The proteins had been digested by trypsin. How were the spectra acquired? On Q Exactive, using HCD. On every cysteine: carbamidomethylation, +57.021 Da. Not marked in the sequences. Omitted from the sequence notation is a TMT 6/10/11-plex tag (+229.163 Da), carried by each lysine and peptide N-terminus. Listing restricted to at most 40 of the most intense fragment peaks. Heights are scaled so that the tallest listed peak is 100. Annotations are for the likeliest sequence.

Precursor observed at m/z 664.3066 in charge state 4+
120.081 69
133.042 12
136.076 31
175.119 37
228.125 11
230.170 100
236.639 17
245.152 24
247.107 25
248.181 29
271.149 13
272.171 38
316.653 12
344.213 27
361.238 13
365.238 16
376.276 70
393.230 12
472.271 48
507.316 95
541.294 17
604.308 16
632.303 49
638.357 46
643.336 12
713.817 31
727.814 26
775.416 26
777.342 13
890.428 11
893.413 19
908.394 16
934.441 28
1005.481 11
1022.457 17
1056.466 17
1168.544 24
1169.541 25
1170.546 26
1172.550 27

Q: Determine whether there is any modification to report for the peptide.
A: Yes, the peptide is modified: oxidation on M9.

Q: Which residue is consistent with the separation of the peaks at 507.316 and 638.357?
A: The residue matching the gap of 131.041 is methionine (M), residue mass 131.040.

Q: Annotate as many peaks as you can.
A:
376.28,y1 +K
507.32,y2 +M
638.36,y3 +M
775.42,y4 +H
344.21,b1 +N
472.27,b2 +Q
632.30,b3 +C
893.41,b6 +FGG
1022.46,b7 +E
604.31,a3
120.08,Imm-F
133.04,Imm-C(cam)
136.08,Imm-Y
230.17,intact tag

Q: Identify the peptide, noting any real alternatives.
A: NQCFGGEYM[Oxidation]GEVFDHMMK
Confidence: highly likely